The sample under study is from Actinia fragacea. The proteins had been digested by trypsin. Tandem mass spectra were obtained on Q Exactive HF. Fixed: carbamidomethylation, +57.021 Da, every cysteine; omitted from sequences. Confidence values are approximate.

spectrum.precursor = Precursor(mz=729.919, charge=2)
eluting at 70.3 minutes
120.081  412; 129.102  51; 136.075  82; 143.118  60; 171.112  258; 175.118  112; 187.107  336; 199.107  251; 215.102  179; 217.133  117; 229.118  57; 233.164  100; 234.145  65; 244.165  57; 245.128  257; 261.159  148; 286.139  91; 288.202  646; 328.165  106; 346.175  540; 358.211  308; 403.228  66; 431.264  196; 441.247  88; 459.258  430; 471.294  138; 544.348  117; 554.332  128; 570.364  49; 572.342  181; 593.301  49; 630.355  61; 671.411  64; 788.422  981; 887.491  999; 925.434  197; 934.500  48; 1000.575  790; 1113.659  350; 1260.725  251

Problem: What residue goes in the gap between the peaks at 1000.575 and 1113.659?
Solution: Difference 113.084, in line with leucine or isoleucine (L/I) (residue mass 113.084).

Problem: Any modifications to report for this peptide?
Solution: No, there is none to report.

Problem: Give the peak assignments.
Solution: 175.118 (y1 +R) | 288.202 (y2 +L) | 403.228 (y3 +D) | 630.355 (y5 +QV) | 788.422 (y7 +GT) | 887.491 (y8 +V) | 1000.575 (y9 +L) | 1113.659 (y10 +L) | 1260.725 (y11 +F) | 199.107 (b2 +TP) | 346.175 (b3 +F) | 459.258 (b4 +L) | 572.342 (b5 +L) | 671.411 (b6 +V) | 328.165 (b3-H2O) | 441.247 (b4-H2O) | 554.332 (b5-H2O) | 171.112 (a2) | 431.264 (a4) | 544.348 (a5) | 187.107 (int. VD-CO) | 215.102 (int. VD) | 217.133 (int. PF-CO) | 229.118 (int. DL) | 233.164 (int. FL-CO) | 245.128 (int. PF) | 261.159 (int. FL) | 358.211 (int. PFL) | 471.294 (int. PFLL) | 570.364 (int. PFLLV) | 120.081 (immonium F)

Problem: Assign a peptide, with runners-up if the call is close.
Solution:
- TPFLLVGTQVDLR - secure

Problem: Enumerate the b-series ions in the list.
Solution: b2, b3, b4, b5 and b6.